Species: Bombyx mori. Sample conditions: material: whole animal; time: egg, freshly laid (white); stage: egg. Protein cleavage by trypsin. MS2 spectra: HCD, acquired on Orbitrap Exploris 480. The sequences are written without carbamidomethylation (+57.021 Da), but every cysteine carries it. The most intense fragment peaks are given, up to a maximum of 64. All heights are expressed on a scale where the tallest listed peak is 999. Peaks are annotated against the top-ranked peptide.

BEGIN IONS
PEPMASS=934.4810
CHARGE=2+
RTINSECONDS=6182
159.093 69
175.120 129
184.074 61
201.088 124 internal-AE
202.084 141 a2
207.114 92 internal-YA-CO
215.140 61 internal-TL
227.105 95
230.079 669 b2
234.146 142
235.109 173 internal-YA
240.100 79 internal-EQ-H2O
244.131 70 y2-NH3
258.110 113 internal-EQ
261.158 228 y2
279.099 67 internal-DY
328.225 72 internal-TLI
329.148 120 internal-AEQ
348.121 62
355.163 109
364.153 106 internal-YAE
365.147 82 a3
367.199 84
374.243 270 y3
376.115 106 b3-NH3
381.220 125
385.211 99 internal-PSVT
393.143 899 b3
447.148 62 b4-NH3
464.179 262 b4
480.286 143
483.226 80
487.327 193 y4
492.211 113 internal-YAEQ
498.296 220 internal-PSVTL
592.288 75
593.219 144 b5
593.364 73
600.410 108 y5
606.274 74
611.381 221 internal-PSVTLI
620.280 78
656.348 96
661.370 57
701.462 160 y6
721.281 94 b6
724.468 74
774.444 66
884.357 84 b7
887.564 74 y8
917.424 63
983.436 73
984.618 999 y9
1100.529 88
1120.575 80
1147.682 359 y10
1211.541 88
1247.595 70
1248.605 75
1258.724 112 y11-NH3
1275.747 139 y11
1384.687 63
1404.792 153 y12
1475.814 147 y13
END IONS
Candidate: NDYAEQYPSVTLILNK
Confidence: 0.99
Could also be: none
PTMs: none | Formula: C84H130N20O28 | Precursor error: +5.9 ppm | Backbone bonds with an ion: 12 of 15 | Source protein: Mitochondrial genome maintenance exonuclease 1 (101746665, A0A8R1WLC6) | Species: Bombyx mori | Observed mass: 1866.947 Da | Residues whose order the peaks leave open: N1-D2, S9-V10, N15-K16